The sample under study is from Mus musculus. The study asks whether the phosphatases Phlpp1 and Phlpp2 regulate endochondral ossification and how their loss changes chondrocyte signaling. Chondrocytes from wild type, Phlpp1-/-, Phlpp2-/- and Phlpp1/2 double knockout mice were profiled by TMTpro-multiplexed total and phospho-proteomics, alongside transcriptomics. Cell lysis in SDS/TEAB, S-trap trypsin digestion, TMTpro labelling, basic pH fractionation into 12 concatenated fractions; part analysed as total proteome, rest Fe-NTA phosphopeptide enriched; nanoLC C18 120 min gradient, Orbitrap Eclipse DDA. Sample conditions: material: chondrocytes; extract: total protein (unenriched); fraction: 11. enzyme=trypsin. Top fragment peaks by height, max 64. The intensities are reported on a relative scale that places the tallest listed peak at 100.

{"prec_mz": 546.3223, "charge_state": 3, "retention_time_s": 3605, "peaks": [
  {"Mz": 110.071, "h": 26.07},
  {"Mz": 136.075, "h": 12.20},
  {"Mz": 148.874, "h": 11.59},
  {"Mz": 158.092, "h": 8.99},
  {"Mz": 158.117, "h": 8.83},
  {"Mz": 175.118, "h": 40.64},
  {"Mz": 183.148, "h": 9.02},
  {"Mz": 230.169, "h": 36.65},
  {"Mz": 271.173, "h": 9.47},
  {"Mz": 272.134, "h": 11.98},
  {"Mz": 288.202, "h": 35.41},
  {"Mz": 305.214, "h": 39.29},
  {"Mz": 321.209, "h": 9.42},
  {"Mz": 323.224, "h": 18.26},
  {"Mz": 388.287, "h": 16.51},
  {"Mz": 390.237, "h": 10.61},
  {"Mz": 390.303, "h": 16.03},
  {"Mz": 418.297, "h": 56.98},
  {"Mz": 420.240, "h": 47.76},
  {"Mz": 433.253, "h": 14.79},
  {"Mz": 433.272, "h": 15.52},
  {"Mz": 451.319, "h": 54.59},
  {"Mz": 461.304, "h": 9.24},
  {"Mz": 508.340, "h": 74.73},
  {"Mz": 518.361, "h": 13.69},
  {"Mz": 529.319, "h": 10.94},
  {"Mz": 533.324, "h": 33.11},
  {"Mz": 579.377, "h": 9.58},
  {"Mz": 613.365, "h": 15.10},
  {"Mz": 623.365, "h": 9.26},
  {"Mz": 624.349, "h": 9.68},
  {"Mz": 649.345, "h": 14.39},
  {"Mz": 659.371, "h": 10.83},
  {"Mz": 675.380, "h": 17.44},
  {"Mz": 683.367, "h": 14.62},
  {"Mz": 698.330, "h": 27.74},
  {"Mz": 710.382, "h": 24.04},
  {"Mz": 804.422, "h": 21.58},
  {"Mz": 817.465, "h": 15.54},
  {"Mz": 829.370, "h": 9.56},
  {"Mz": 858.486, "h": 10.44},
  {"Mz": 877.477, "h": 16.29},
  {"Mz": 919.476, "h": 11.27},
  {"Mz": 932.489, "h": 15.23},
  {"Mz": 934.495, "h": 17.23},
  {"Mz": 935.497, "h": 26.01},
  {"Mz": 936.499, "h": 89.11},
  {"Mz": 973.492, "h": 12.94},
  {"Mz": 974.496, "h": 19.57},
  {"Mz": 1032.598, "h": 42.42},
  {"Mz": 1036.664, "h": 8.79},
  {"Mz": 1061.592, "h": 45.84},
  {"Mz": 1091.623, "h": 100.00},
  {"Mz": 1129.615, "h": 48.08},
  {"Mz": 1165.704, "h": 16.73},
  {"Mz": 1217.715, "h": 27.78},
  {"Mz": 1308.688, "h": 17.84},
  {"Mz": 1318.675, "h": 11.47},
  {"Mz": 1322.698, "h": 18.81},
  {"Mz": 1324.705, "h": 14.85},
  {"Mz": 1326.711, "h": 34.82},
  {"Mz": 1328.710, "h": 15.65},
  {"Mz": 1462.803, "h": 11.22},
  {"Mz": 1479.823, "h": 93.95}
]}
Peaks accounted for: 451.32 [y1 +K(+304.21)] | 508.34 [y2 +G] | 623.37 [y3 +N(+0.98)] | 390.24 [y4++ +R] | 1217.72 [y8] | 420.24 [b1 +(+304.21)-D] | 533.32 [b2 +I] | 858.49 [b5 +PLD] | 1129.62 [b7 +RN(+0.98)] | 305.21 [intact tag]
First choice: (+304.21)-DIPLDRN(+0.98)GK(+304.21)
Confidence: 99%
Alternatives: -
Molecular formula: C59[13C]14H123N15[15N]4O22
Precursor mass error: +0.6 ppm
Bond coverage: 6 of 8
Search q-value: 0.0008
Neutral mass: 1635.945 Da